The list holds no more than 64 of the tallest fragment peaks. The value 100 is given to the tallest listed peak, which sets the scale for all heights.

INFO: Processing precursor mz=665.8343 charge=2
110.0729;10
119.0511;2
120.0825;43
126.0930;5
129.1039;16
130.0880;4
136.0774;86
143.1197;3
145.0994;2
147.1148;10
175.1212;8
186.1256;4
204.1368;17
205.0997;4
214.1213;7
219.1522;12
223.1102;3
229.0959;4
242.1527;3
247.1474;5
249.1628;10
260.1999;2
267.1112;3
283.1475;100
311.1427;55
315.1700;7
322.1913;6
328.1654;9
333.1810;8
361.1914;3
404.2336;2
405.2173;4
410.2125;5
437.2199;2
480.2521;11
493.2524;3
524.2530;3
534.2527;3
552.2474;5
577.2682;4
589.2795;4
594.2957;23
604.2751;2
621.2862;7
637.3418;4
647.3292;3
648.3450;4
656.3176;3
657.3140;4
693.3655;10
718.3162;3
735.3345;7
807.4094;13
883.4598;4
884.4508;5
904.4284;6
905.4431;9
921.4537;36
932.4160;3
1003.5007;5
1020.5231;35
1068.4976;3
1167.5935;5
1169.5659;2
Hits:
#1 YFVNNVNFEGK: secure
Modified residues: none; Formula: C62H87N15O18; Precursor error: +14.0 ppm; Share of listed intensity explained: 79%; Measured neutral mass: 1329.654 Da
Fragment assignments: 120.0825: Imm-F | 129.1039: y1-H2O+ | 130.0880: y1-NH3+ | 136.0774: Imm-Y | 147.1148: y1+ | 186.1256: y2-H2O+ | 204.1368: y2+ | 214.1213: internal VN | 219.1522: internal FV-CO | 229.0959: internal NN | 247.1474: internal FV | 283.1475: a2+ | 311.1427: b2+ | 315.1700: y3-H2O+ | 328.1654: internal VNN | 333.1810: y3+ | 361.1914: internal FVN | 410.2125: b3+ | 480.2521: y4+ | 524.2530: b4+ | 577.2682: y5-NH3+ | 594.2957: y5+ | 657.3140: precursor-NH3++ | 693.3655: y6+ | 807.4094: y7+ | 904.4284: y8-NH3+ | 921.4537: y8+ | 1003.5007: y9-NH3+ | 1020.5231: y9+ | 1167.5935: y10+

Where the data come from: Experimental condition: material: bacterial cells; medium: meat simulation medium; time: exponential growth phase. Proteins were proteolysed with trypsin. Measured on Q Exactive HF-X (HCD).